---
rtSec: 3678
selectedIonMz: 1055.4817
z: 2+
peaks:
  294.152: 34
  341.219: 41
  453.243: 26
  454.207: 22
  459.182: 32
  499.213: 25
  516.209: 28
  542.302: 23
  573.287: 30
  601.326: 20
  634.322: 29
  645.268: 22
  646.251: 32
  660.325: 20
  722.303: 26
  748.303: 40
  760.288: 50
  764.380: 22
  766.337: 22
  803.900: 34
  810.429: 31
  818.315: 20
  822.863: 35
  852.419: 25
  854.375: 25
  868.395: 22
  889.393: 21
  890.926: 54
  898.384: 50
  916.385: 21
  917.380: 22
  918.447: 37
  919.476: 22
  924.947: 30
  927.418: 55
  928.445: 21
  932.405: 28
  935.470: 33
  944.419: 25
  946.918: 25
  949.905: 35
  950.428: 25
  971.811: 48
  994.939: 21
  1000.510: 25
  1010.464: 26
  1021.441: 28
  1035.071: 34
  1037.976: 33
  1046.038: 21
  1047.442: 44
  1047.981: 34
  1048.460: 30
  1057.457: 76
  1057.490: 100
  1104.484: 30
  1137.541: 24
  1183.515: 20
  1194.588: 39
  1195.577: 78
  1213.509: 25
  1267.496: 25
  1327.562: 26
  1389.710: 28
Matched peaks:
341.219,y3
927.418,y8
1137.541,y10
1194.588,y11
459.182,b4
645.268,b5
760.288,b6
916.385,b8
1183.515,b11
453.243,y4-NH3
898.384,b8-H2O
Best match: SQDQWDGVGPLPDC[Propionamide]AEPPK
ID confidence: good, 90%
Modified residues: propionamide on C14; Molecular formula: C91H136N24O32S; Share of listed intensity explained: 19%; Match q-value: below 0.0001; Source protein: Catenin delta-2 (CTNND2, Q9UQB3); Location: 818-836; Organism: Homo sapiens; Residues the ladder does not order: S1-Q4, G7-V8, P10-L11, P12-E16, P17-K19

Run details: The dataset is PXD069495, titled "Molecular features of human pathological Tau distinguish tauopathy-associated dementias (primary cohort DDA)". Derived from Homo sapiens. Sample conditions: material: cerebral cortex; clinical group: chronic traumatic encephalopathy; extract: sarkosyl-insoluble fraction. Cleavage enzyme: trypsin. The mass spectrometer used for acquisition was timsTOF Pro.